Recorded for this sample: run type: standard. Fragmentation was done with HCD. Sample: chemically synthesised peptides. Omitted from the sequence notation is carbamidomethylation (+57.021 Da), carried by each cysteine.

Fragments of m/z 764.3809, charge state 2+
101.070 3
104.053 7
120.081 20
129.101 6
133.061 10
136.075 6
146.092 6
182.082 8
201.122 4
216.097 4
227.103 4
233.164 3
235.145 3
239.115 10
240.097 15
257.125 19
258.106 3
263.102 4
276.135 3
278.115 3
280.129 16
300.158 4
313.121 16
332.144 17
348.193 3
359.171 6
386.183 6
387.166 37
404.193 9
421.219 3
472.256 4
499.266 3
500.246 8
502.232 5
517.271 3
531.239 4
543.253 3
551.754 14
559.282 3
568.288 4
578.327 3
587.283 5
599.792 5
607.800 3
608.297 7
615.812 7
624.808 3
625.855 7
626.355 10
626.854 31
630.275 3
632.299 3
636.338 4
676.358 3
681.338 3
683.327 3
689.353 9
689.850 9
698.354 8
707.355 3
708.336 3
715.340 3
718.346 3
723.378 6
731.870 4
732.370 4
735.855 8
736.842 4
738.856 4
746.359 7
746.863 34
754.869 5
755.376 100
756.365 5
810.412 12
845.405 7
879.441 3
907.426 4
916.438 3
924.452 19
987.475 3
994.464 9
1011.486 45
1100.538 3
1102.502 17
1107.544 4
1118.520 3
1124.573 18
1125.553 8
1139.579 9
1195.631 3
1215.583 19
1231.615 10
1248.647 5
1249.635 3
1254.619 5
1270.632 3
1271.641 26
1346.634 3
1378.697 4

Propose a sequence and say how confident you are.
QQFLSNSSRSLFN
Match confidence: 99%

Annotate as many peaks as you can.
a1 101.070; Imm-F 120.081; y1 133.061; int. LS 201.122; b2-H2O 239.115; b2-NH3 240.097; b2 257.125; y2-NH3 263.102; int. QF 276.135; y2 280.129; int. FLS 348.193; b3-H2O 386.183; b3-NH3 387.166; b3 404.193; b4-H2O 499.266; b4-NH3 500.246; b4 517.271; b5-NH3 587.283; b11-H2O^2 615.812; b12-H2O^2 689.353; b12-NH3^2 689.850; b12^2 698.354; b6 718.346; y6 723.378; precursor-H2O^2 755.376; y7 810.412; y8-NH3 907.426; y8 924.452; y9-NH3 994.464; y9 1011.486; y10-NH3 1107.544; b10-NH3 1118.520; y10 1124.573; b11-NH3 1231.615; b11 1248.647; y11-NH3 1254.619; y11 1271.641

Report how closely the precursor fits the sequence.
The calculated m/z equals 764.3812; accordingly, the error equals -0.3 ppm.

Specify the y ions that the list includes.
y1, y2, y6, y7, y8, y9, y10 and y11.

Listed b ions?
b2, b3, b4, b6, b11 and b12.